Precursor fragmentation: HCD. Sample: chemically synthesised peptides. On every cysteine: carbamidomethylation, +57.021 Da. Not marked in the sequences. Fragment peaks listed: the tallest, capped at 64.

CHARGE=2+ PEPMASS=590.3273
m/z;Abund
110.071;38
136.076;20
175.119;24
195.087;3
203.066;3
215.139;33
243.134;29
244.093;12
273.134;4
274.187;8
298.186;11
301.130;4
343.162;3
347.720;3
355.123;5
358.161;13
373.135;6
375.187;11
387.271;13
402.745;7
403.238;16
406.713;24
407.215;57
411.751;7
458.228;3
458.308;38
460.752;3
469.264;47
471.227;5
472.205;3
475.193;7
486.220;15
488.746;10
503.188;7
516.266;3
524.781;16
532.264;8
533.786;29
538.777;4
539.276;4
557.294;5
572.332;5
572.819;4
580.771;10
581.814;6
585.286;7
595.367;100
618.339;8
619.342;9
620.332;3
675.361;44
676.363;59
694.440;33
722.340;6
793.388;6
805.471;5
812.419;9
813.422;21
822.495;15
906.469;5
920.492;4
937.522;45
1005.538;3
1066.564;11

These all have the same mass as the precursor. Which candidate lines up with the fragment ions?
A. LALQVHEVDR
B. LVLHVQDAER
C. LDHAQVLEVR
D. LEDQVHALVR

Best fit: D

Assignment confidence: almost certain
Identified fragments: 595.367 [y5], 469.264 [y8++], 937.522 [y8], 110.071 [Imm-H], 458.308 [y4], 215.139 [a2], 694.440 [y6], 243.134 [b2], 533.786 [y9++], 175.119 [y1], 524.781 [y9-H2O++], 403.238 [y7-NH3++], 822.495 [y7], 486.220 [b4], 358.161 [b3], 387.271 [y3], 244.093 [int DQ], 298.186 [y5++], 1066.564 [y9], 274.187 [y2], 411.751 [y7++], 585.286 [b5], 581.814 [parent-NH3++], 722.340 [b6], 793.388 [b7], 373.135 [int EDQ], 557.294 [a5], 805.471 [y7-NH3], 906.469 [b8], 355.123 [int EDQ-H2O], 920.492 [y8-NH3], 460.752 [y8-NH3++], 347.720 [y6++], 458.228 [a4], 1005.538 [b9], 472.205 [int EDQV], 343.162 [int DQV]
Further peaks fit a co-eluting peptide: DSYHGGLCLR, 2+, precursor 589.27. Ions: 203.066 [b2], 503.188 [b4], 618.339 [y5], 675.361 [y6], 812.419 [y7]